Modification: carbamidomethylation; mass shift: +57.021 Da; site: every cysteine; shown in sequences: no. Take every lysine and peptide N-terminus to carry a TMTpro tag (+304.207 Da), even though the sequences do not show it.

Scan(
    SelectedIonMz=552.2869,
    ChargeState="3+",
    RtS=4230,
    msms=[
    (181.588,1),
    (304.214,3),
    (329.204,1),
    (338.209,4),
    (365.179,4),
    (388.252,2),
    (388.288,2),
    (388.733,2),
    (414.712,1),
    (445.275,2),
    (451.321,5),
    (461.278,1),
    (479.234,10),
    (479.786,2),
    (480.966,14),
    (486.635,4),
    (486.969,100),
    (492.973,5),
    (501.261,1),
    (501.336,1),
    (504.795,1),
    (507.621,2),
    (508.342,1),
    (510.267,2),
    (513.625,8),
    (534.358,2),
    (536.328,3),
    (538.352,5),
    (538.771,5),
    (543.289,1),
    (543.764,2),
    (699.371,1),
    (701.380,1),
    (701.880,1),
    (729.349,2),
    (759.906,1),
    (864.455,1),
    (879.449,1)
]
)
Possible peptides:
1) T[+79.9663]LS[+79.9663]LTHSK	probable, 90%
Share of listed intensity explained: 13%
Source protein: Nucleoside transporter 2 (PF3D7_0824400, Q8IB78)
Residues: 370-377
Matched peaks:
- y3-H2O²⁺, 329.204
- y3²⁺, 338.209
- y4²⁺, 388.733
- y5²⁺, 445.275
- y1, 451.321
- y6-H3PO4²⁺, 479.786
- b2-H3PO4, 501.336
- b6-H3PO4²⁺, 510.267
- y7-H3PO4²⁺, 536.328
- y2, 538.352

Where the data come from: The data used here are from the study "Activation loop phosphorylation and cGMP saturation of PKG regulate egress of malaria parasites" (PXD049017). This sample is of Plasmodium falciparum 3D7 origin. Sample conditions: strain: 3D7; material: schizonts; treatment: compound 2 for 2 h then washout for 15 min; extract: phosphopeptides (SMOAC TiO2 and Fe-NTA), high pH reversed-phase fraction; tmt mix: PKG-GFP control, pkg T695A and pkg T695E lines (rapamycin treated), 3 biological x 2 technical replicates; fraction: 4. The proteins were cleaved with trypsin. Fragmentation by CID; spectra measured on Orbitrap Eclipse.